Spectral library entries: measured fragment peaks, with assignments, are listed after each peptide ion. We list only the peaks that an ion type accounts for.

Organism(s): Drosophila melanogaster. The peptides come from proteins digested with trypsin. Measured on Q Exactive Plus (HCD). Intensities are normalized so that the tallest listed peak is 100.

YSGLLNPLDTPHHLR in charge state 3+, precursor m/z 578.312
m/z 136.076 intensiteit 100 <imm(Y)>
m/z 543.297 intensiteit 59 <y9++>
m/z 223.108 intensiteit 36 <a2+>
m/z 1085.585 intensiteit 32 <y9+>
m/z 600.319 intensiteit 27 <y10++>
m/z 659.375 intensiteit 22 <y5+>
m/z 290.114 intensiteit 18 <b3-H2O+>
m/z 251.103 intensiteit 18 <b2+>
m/z 875.449 intensiteit 17 <y7+>
m/z 760.423 intensiteit 17 <y6+>
m/z 741.913 intensiteit 16 <y13++>
m/z 656.860 intensiteit 13 <y11++>
m/z 393.213 intensiteit 13 <a4+>
m/z 228.135 intensiteit 12 <internal-LN>
m/z 308.124 intensiteit 12 <b3+>
m/z 258.145 intensiteit 12 <internal-SGL>
m/z 785.425 intensiteit 11 <y14++>
m/z 175.119 intensiteit 10 <y1+>
m/z 534.293 intensiteit 10 <b5+>
m/z 171.113 intensiteit 8 <internal-GL>
m/z 591.807 intensiteit 8 <y10-NH3++>
m/z 1199.630 intensiteit 7 <y10+>
m/z 326.171 intensiteit 7 <internal-PLD>
m/z 425.262 intensiteit 7 <y3+>
m/z 143.118 intensiteit 7 <internal-GL-CO>
m/z 199.181 intensiteit 6 <internal-LL-CO>
m/z 284.197 intensiteit 6 <internal-GLL>
m/z 288.203 intensiteit 6 <y2+>
m/z 233.092 intensiteit 6 <b2-H2O+>
m/z 183.149 intensiteit 6 <internal-PL-CO>
m/z 371.229 intensiteit 6 <internal-SGLL>
m/z 988.532 intensiteit 5 <y8+>
m/z 494.771 intensiteit 5 <y8++>
m/z 421.208 intensiteit 5 <b4+>
m/z 733.402 intensiteit 4 <y13-NH3++>
m/z 211.144 intensiteit 4 <internal-PL>
m/z 227.176 intensiteit 4 <internal-LL>
m/z 200.139 intensiteit 4 <internal-LN-CO>
Reliability: high

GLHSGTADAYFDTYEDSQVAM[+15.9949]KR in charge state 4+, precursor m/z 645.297
m/z 803.365 intensiteit 100 <y13++>
m/z 729.831 intensiteit 100 <y12++>
m/z 810.374 intensiteit 95 <b9+>
m/z 672.317 intensiteit 51 <y11++>
m/z 973.438 intensiteit 46 <b10+>
m/z 739.338 intensiteit 40 <b8+>
m/z 621.793 intensiteit 34 <y10++>
m/z 884.897 intensiteit 25 <y14++>
m/z 721.326 intensiteit 22 <b8-H2O+>
m/z 771.366 intensiteit 18 <y13-CH4SO++>
m/z 950.472 intensiteit 18 <y8+>
m/z 720.825 intensiteit 16 <y12-H2O++>
m/z 540.262 intensiteit 16 <y9++>
m/z 521.287 intensiteit 15 <y4+>
m/z 1079.516 intensiteit 15 <y9+>
m/z 697.832 intensiteit 15 <y12-CH4SO++>
m/z 835.446 intensiteit 15 <y7+>
m/z 794.360 intensiteit 14 <y13-H2O++>
m/z 405.691 intensiteit 14 <b9++>
m/z 263.103 intensiteit 13 <internal-FD>
m/z 792.364 intensiteit 12 <b9-H2O+>
m/z 370.173 intensiteit 9 <b8++>
m/z 782.379 intensiteit 8 <a9+>
m/z 620.356 intensiteit 8 <y5+>
m/z 955.426 intensiteit 8 <b10-H2O+>
m/z 624.312 intensiteit 8 <b7+>
m/z 235.108 intensiteit 8 <internal-AY>
m/z 553.274 intensiteit 7 <b6+>
m/z 237.124 intensiteit 7 <internal-TY-CO>
m/z 308.172 intensiteit 7 <b3+>
m/z 945.442 intensiteit 7 <a10+>
m/z 640.319 intensiteit 7 <y11-CH4SO++>
m/z 207.113 intensiteit 7 <internal-AY-CO>
m/z 396.686 intensiteit 6 <b9-H2O++>
m/z 663.312 intensiteit 6 <y11-H2O++>
m/z 920.917 intensiteit 6 <y15++ 13C>
m/z 606.299 intensiteit 6 <b7-H2O+>
m/z 589.795 intensiteit 6 <y10-CH4SO++>
m/z 1242.579 intensiteit 6 <y10+>
m/z 748.417 intensiteit 5 <y6+>
m/z 364.150 intensiteit 5 <internal-FDT>
m/z 187.072 intensiteit 5 <internal-AD>
m/z 886.478 intensiteit 5 <y8-CH4SO+>
m/z 475.740 intensiteit 5 <y8++>
m/z 418.226 intensiteit 5 <y7++>
m/z 265.119 intensiteit 5 <internal-TY>
m/z 920.415 intensiteit 5 <y15++>
m/z 450.248 intensiteit 5 <y3+>
m/z 771.447 intensiteit 5 <y7-CH4SO+>
Reliability: high

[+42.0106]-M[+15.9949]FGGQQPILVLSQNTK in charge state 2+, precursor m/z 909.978
m/z 1112.668 intensiteit 100 <y10+>
m/z 690.379 intensiteit 43 <y6+>
m/z 390.177 intensiteit 42 <internal-FGGQ>
m/z 190.053 intensiteit 38 <b1+>
m/z 577.295 intensiteit 35 <y5+>
m/z 707.282 intensiteit 30 <b6+>
m/z 789.447 intensiteit 24 <y7+>
m/z 902.532 intensiteit 20 <y8+>
m/z 394.144 intensiteit 18 <b3+>
m/z 1240.726 intensiteit 16 <y11+>
m/z 337.122 intensiteit 11 <b2+>
m/z 451.165 intensiteit 10 <b4+>
m/z 1223.701 intensiteit 9 <y11-NH3+>
m/z 579.224 intensiteit 8 <b5+>
m/z 362.203 intensiteit 7 <y3+>
m/z 490.265 intensiteit 6 <y4+>
m/z 1425.808 intensiteit 6 <y13+>
m/z 815.454 intensiteit 6 <y15++>
m/z 257.124 intensiteit 5 <internal-QQ>
m/z 262.119 intensiteit 5 <internal-FGG>
m/z 643.285 intensiteit 5 <b6-CH4SO+>
m/z 371.168 intensiteit 5 <internal-GGQQ>
m/z 243.109 intensiteit 5 <internal-QN>
m/z 1095.649 intensiteit 5 <y10-NH3+>
m/z 1482.831 intensiteit 5 <y14+>
m/z 205.097 intensiteit 5 <internal-FG>
m/z 1629.902 intensiteit 4 <y15+>
m/z 186.088 intensiteit 4 <internal-GQ>
m/z 806.943 intensiteit 4 <y15-NH3++>
m/z 1094.661 intensiteit 4 <y10-H2O+>
m/z 689.273 intensiteit 4 <b6-H2O+>
m/z 611.862 intensiteit 3 <y11-H2O++>
m/z 248.161 intensiteit 3 <y2+>
m/z 1015.615 intensiteit 3 <y9+>
m/z 917.418 intensiteit 3 <b8+>
m/z 314.146 intensiteit 3 <internal-GQQ>
m/z 690.258 intensiteit 3 <b6-NH3+>
m/z 147.113 intensiteit 3 <y1+>
m/z 423.297 intensiteit 2 <internal-PILV>
m/z 536.381 intensiteit 2 <internal-PILVL>
m/z 1351.765 intensiteit 2 <y12-NH3+>
m/z 804.333 intensiteit 2 <b7+>
m/z 672.367 intensiteit 2 <y6-H2O+>
m/z 561.211 intensiteit 2 <b5-H2O+>
m/z 673.353 intensiteit 2 <y6-NH3+>
m/z 1368.792 intensiteit 2 <y12+>
m/z 339.203 intensiteit 2 <internal-QPI>
m/z 1408.781 intensiteit 2 <y13-NH3+>
m/z 324.228 intensiteit 2 <internal-PIL>
Reliability: high